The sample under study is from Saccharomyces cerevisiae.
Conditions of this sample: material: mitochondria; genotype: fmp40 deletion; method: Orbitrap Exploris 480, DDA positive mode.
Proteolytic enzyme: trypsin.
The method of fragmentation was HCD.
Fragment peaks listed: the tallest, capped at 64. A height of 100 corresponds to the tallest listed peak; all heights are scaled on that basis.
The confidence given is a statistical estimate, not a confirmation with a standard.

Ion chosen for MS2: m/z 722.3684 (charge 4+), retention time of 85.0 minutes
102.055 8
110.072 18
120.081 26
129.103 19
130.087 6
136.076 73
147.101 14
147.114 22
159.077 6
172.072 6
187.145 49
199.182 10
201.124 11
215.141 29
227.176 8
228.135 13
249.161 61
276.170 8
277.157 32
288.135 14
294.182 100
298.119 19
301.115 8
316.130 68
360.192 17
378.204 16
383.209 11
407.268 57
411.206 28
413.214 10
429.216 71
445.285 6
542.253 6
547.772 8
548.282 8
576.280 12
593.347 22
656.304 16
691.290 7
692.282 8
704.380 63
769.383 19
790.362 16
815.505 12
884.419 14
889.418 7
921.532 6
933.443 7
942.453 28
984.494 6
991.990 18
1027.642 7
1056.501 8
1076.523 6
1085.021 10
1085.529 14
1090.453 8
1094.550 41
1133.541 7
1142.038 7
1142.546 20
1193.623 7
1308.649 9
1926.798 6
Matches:
- YLTLLNGEVGSFFHDVPLDLNEHEK (prob. 0.99)
Precursor mass error: +7.2 ppm | Backbone bonds with an ion: 16 of 24 | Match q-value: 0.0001 | Protein: Inorganic pyrophosphatase, mitochondrial (PPA2, P28239) | Precursor neutral mass: 2885.444 Da | Residues whose order the peaks leave open: Y1-L2, G10-H14, P17-L18, H23-E24
Fragment matches: 102.06: Imm-E, 110.07: Imm-H, 120.08: Imm-F, 129.10: y1-H2O, 130.09: y1-NH3, 136.08: Imm-Y, 147.11: y1, 249.16: a2, 277.16: b2, 301.12: internal-NGE, 360.19: b3-H2O, 378.20: b3, 413.21: y3, 542.25: y4, 547.77: y9++, 656.30: y5, 769.38: y6, 884.42: y7, 933.44: y16-H2O++, 942.45: y16++, 991.99: y17++, 1056.50: y18++, 1076.52: y9-H2O, 1085.02: y19++, 1085.53: y19++ M+1, 1094.55: y9, 1133.54: y20-NH3++, 1142.04: y20++, 1142.55: y20++ M+1, 1193.62: y10, 1308.65: y11